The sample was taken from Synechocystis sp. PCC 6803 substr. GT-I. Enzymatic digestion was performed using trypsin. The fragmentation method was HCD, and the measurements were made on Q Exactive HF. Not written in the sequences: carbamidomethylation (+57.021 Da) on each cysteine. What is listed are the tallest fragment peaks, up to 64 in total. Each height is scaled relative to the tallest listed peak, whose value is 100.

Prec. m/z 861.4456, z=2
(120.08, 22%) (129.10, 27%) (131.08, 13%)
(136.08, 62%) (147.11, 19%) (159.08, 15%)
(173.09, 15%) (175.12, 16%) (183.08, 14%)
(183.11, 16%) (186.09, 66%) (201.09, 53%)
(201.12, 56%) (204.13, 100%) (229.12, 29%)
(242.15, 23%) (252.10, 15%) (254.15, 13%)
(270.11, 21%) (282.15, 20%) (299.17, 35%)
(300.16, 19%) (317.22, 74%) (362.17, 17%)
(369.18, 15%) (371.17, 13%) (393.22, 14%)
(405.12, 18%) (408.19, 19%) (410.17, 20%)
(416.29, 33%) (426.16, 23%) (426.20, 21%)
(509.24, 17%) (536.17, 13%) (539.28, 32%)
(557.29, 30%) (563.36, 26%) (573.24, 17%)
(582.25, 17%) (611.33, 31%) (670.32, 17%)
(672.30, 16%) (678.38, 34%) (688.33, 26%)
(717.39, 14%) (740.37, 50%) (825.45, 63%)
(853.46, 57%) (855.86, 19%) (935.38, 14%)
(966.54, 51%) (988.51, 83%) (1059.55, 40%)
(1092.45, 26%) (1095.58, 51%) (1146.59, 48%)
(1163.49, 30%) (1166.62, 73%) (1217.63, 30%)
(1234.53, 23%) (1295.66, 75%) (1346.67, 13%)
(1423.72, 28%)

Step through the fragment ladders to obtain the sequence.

Precursor: m/z 861.4456; charge: 2+; neutral mass: 1720.877 Da.

Start at 19.018 (water plus a proton) and follow the y series from the C-terminus:
y1 175.12: +156.10 = R
y3 393.22: +218.10 = a gap that could be A + F
y5 611.33: +218.11 = a gap that could be A + F
y6 740.37: +129.04 = E
y7 853.46: +113.09 = L/I
y8 966.54: +113.08 = L/I
y9 1095.58: +129.04 = E
y10 1166.62: +71.04 = A
y11 1295.66: +129.04 = E
y12 1423.72: +128.06 = Q
Beyond the last y ion, up to the whole peptide (MH+): 298.16 = a gap that this step does not resolve

b series, N-terminal residue first, counted from a proton (1.007):
b2 186.09: +185.08 = a gap that could be A + N, or G + Q
b3 299.17: +113.08 = L/I

From these steps alone: (185.08 Da)LQEAELLE(218.11 Da)(218.10 Da)R. Mass does not tell L from I, so L stands for either.

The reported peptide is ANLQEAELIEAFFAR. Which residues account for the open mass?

The gap of 185.08 is AN, calculated 185.080.
The gap of 218.11 is AF, calculated 218.106.
The gap of 218.10 is FA, calculated 218.106.
Total: 1720.878 Da calculated, 1720.877 Da from the precursor.

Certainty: firm, 99%
Ions assigned: 120.08: immonium F | 175.12: y1 | 186.09: b2 | 282.15: b3-NH3 | 299.17: b3 | 393.22: y3 | 611.33: y5 | 740.37: y6 | 853.46: y7 | 966.54: y8 | 1095.58: y9 | 1166.62: y10 | 1295.66: y11 | 1423.72: y12
Further peaks fit a co-eluting peptide: EVASGLMSSDDAAEASAYFDFVIGK, charge 3, m/z 860.73; its peaks: 147.11: y1 | 204.13: y2 | 229.12: b2 | 300.16: b3 | 317.22: y3 | 416.29: y4 | 557.29: b6 | 563.36: y5 | 678.38: y6 | 688.33: b7 | 825.45: y7 | 988.51: y8 | 1059.55: y9 | 1092.45: b11 | 1146.59: y10 | 1163.49: b12 | 1217.63: y11 | 1234.53: b13 | 1346.67: y12